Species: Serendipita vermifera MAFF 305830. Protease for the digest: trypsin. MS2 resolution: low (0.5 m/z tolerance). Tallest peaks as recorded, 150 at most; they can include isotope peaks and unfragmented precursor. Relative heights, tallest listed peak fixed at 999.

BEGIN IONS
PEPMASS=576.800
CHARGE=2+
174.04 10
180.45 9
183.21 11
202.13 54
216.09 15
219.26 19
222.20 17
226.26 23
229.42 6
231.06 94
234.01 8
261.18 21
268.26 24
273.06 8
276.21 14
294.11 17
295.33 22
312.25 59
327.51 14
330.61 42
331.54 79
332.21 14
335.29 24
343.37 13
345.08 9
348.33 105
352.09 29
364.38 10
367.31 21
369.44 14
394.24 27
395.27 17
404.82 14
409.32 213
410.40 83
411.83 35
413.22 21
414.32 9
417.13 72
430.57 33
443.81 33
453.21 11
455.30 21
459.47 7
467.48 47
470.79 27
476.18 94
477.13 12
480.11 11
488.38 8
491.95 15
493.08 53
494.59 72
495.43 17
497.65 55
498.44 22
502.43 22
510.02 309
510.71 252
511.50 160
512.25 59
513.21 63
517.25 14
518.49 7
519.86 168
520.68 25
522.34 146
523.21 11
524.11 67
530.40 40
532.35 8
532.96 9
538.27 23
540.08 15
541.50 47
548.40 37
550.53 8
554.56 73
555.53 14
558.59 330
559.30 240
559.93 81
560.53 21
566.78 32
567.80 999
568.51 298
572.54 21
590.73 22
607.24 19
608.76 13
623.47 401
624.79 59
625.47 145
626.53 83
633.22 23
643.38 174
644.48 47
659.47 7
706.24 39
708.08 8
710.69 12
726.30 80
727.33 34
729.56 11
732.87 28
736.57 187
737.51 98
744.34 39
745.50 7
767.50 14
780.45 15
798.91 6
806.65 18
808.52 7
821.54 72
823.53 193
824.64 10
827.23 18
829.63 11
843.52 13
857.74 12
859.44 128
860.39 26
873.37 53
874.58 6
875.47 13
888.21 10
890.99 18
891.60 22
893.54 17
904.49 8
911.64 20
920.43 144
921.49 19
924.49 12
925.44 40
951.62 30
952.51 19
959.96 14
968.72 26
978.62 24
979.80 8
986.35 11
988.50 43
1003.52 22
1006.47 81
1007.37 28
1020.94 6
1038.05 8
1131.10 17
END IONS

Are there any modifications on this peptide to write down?
Modifications to report: none.

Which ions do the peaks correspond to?
409.32 [y3 +FDK], 510.02 [y4 +T], 623.47 [y5 +L], 736.57 [y6 +L], 823.53 [y7 +S], 951.62 [y8 +Q], 519.86 [y9^2+ +S], 202.13 [b3 +GGS], 417.13 [b5 +QS], 530.40 [b6 +L], 643.38 [b7 +L], 744.34 [b8 +T], 891.60 [b9 +F], 1006.47 [b10 +D], 625.47 [b7-18], 988.50 [b10-18], 567.80 [p-18^2+], 410.40 [y3 M+1], 644.48 [b7 M+1], 737.51 [y6 M+1], 745.50 [b8 M+1], 824.64 [y7 M+1], 952.51 [y8 M+1], 1007.37 [b10 M+1]

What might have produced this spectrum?
1. GGSQSLLTFDK (99%)

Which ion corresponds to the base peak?
m/z 567.80 is p-18^2+: the whole peptide after loss of water.

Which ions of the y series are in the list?
y3, y4, y5, y6, y7, y8 and y9.

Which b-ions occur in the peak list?
b3, b5, b6, b7, b8, b9 and b10.